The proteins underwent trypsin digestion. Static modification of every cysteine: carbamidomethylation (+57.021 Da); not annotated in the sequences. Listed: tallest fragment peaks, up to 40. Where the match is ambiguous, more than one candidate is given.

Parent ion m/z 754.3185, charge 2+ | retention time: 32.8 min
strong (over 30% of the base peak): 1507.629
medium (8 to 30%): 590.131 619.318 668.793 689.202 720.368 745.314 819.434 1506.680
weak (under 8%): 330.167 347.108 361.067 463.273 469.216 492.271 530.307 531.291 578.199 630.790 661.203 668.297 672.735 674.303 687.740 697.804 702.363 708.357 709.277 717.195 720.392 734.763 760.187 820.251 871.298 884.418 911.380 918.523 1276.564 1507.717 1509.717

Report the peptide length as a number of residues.
Residues: 13.

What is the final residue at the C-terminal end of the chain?
Lysine (K)

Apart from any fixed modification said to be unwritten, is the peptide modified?
Yes. To be listed: phosphorylation on Y4.

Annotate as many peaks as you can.
b(4): 590.131
y(6): 619.318
a(5): 661.203
y(12)++: 674.303
b(5): 689.202
y(7)-H2O: 702.363
y(7): 720.368
precursor-H2O++: 745.314
y(8): 819.434
b(7)-H2O: 871.298
y(11): 1276.564
precursor: 1507.629

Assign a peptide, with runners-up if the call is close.
CADY[Phospho]VVTGAWSAK [99%]

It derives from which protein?
Phosphoserine aminotransferase (PSAT1, Q9Y617), residues 98 to 110.

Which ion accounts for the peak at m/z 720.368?
m/z 720.368: y(7), the last 7 residues (TGAWSAK), charge 1+.